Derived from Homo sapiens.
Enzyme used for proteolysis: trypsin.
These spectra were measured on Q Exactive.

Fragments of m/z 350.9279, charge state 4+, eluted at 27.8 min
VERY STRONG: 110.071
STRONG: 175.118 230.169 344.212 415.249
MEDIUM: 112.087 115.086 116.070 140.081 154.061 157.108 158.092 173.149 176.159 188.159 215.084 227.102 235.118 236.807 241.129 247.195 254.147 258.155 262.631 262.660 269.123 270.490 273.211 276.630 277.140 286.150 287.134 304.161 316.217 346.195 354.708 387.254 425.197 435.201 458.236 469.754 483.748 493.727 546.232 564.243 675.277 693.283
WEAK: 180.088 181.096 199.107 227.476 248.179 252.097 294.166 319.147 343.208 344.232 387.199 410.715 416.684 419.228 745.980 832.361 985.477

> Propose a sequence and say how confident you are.
(+229.16)-NAHREEMER
Assignment confidence: 0.99

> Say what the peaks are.
175.118 y1
304.161 y2
435.201 y3
564.243 y4
693.283 y5
425.197 y6 2+
493.727 y7 2+
344.212 b1
415.249 b2
354.708 b4 2+
236.807 b4 3+
419.228 b5 2+
483.748 b6 2+
157.108 y1-H2O
158.092 y1-NH3
286.150 y2-H2O
287.134 y2-NH3
546.232 y4-H2O
675.277 y5-H2O
832.361 y6-NH3
416.684 y6-NH3 2+
346.195 b4-NH3 2+
410.715 b5-NH3 2+
316.217 a1
387.254 a2
294.166 int(HR)
110.071 imm(H)
112.087 imm(R-NH3)
230.169 cleaved tag

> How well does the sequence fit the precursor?
That is an error of -0.3 ppm, since the calculated m/z is 350.9280.

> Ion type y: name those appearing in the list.
y1, y2, y3, y4, y5, y6 and y7.

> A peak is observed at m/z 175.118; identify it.
The peak at m/z 175.118 is y1: the last residue (R), charge 1+.

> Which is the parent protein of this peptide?
Myosin phosphatase Rho-interacting protein (MPRIP, Q6WCQ1), residues 777 to 785.